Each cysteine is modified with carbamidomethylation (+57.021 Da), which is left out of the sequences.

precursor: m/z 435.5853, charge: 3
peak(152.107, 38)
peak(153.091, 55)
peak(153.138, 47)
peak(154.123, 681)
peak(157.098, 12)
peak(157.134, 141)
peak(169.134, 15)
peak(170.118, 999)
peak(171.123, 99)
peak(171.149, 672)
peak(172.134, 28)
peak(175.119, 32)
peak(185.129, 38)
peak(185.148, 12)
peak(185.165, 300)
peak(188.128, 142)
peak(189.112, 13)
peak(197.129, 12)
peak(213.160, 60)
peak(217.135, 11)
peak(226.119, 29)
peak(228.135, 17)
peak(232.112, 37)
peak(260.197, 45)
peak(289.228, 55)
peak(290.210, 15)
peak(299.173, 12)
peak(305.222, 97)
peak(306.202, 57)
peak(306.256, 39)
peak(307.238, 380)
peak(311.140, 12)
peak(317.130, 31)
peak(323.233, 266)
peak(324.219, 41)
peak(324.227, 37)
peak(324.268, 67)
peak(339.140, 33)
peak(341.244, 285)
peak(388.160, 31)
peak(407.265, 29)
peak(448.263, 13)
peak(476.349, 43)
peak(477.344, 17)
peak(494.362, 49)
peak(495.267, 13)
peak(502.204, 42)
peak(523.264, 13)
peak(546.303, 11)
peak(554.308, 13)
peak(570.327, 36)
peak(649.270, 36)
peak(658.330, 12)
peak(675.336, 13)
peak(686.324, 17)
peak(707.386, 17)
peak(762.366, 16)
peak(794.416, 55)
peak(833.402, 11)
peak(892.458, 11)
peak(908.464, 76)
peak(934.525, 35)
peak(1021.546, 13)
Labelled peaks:
ion	m/z
y2 +LK	260.197
y3 +F	407.265
y4 +Y	570.327
y5 +H	707.386
y6 +S	794.416
y7 +N	908.464
y8 +L	1021.546
b2 +IV	213.160
a2	185.165
Leading candidate: IVALNSHYFLK
Certainty: 90%
Mods: none; Chemical formula: C63H97N15O15; Share of listed intensity explained: 11%; Backbone bonds with an ion: 8 of 10; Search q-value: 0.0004; Order not fixed by the main ion series: I1-V2, L10-K11

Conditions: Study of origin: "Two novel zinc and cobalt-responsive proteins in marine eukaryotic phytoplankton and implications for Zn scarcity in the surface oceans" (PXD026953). Log-phase biomass pooled from duplicate cultures; SDS/HEPES lysis, DTT/iodoacetamide, magnetic bead (SP3-like) cleanup, overnight trypsin digestion; reverse-phase LC-MS/MS on a Q Exactive, technical triplicate injections, spectral counting. The digest was prepared with trypsin. Acquisition was done on Q Exactive.